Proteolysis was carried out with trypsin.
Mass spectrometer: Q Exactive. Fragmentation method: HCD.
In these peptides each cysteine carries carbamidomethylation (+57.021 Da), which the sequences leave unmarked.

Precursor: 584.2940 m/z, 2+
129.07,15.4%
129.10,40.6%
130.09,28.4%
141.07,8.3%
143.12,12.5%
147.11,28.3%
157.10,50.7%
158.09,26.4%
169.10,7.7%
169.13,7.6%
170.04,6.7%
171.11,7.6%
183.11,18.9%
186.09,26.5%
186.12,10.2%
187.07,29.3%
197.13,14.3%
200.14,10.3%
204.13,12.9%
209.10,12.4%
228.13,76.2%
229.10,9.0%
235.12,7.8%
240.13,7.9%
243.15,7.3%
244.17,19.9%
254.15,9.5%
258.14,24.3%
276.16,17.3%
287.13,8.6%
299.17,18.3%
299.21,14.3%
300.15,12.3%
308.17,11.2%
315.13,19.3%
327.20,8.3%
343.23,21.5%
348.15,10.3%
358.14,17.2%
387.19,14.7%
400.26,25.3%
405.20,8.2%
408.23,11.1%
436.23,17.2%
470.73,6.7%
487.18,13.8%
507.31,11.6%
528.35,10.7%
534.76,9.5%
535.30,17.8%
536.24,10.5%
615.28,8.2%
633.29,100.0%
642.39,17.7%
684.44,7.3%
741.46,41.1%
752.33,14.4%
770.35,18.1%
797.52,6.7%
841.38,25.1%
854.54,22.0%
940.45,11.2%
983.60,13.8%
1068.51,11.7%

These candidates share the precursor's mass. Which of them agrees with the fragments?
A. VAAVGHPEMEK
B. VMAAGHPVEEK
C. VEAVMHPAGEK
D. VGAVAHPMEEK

Answer: D
The matched b and y ions number 9 for A, 5 for B, 5 for C and 15 for D.

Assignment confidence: 0.99
Peak identities: 129.07: internal GA | 129.10: a2 | 130.09: y1-NH3 | 143.12: internal AV-CO | 147.11: y1 | 157.10: b2 | 171.11: internal AV | 200.14: a3 | 209.10: internal AH | 228.13: b3 | 229.10: internal PM | 235.12: internal HP | 258.14: y2-H2O | 276.16: y2 | 299.17: internal GAVA | 299.21: a4 | 308.17: internal VAH | 327.20: b4 | 358.14: internal PME | 387.19: y3-H2O | 405.20: y3 | 470.73: y8 2+ | 487.18: internal PMEE | 507.31: a6 | 534.76: y10 2+ | 535.30: b6 | 536.24: y4 | 615.28: y5-H2O | 633.29: y5 | 752.33: y6-H2O | 770.35: y6 | 841.38: y7 | 940.45: y8 | 1068.51: y10